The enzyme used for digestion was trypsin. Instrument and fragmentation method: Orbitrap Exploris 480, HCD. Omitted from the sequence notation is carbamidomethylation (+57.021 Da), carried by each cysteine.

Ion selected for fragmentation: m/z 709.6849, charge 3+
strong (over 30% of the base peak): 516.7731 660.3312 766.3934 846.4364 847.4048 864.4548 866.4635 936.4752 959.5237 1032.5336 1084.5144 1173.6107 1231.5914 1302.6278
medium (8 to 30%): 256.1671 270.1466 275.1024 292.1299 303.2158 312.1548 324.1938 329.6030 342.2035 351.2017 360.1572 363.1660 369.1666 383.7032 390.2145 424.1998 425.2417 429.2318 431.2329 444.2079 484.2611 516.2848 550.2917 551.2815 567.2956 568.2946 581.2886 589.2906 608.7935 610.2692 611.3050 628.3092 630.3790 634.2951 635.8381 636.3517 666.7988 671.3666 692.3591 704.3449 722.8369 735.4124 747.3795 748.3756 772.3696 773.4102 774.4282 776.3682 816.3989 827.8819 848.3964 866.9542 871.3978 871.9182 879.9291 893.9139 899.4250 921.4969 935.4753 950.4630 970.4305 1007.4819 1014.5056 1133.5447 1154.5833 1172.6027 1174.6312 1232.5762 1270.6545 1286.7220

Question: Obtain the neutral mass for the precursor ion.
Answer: The m/z less the proton mass (1.00728), all multiplied by 3, is 2126.033 Da.

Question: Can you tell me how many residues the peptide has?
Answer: A total of 20 residues.

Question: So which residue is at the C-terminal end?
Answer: Lysine, i.e. K.

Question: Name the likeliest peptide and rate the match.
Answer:
  YQAQGVEAFTPAEALEAFGK: 99%

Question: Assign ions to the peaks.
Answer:
internal TPA 270.15
b2-NH3 275.10
b2 292.13
y3 351.20
b3 363.17
y10(2+) 516.77
y5 551.28
y11(2+) 567.30
internal PAEALE 611.31
y7 735.41
b7 776.37
y8-H2O 846.44
b8 847.40
y8 864.45
y9 935.48
y9 isotope 936.48
y10-H2O 1014.51
y10 1032.53

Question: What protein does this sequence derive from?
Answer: Polyketide synthase (MXAN_4527, Q1D3S8), residues 4973 to 4992.

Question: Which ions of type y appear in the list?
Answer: y3, y5, y7, y8, y9, y10 and y11.

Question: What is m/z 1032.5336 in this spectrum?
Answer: You are looking at y10 at m/z 1032.5336, which corresponds to the last 10 residues (PAEALEAFGK), charge 1+.

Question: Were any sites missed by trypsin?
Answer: None present.